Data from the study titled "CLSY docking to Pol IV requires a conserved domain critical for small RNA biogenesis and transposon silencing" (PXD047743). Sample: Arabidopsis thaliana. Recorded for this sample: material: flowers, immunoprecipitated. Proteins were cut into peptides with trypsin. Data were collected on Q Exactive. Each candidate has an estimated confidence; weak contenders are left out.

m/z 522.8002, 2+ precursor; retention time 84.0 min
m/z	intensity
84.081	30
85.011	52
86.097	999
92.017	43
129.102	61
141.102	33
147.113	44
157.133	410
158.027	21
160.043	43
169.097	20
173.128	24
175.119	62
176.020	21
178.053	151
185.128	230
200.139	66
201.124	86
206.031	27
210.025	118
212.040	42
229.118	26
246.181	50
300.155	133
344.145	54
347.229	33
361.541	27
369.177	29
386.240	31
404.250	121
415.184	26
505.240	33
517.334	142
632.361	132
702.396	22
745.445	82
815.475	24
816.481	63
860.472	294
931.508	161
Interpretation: LADIDIGTVK
Confidence: 0.99
Lower-ranked matches: none found
Mods: none
Molecular formula: C46H81N11O16
Monoisotopic mass: 1043.5863 Da
Cleavages seen: 9 of 9
Neutral mass: 1043.586 Da
Order not fixed by the main ion series: none
Marked peaks:
84.081	30	Imm-K-17
85.011	52	?
86.097	999	Imm-L/I
92.017	43	?
129.102	61	y1-18
141.102	33	?
147.113	44	y1
157.133	410	a2
158.027	21	?
160.043	43	?
169.097	20	?
173.128	24	int. TV-28
175.119	62	?
176.020	21	?
178.053	151	?
185.128	230	b2
200.139	66	?
201.124	86	int. TV
206.031	27	?
210.025	118	?
212.040	42	?
229.118	26	int. DI
246.181	50	y2
300.155	133	b3
344.145	54	int. DID
347.229	33	y3
361.541	27	?
369.177	29	?
386.240	31	y4-18
404.250	121	y4
415.184	26	int. ADID
505.240	33	?
517.334	142	y5
632.361	132	y6
702.396	22	?
745.445	82	y7
815.475	24	?
816.481	63	?
860.472	294	y8
931.508	161	y9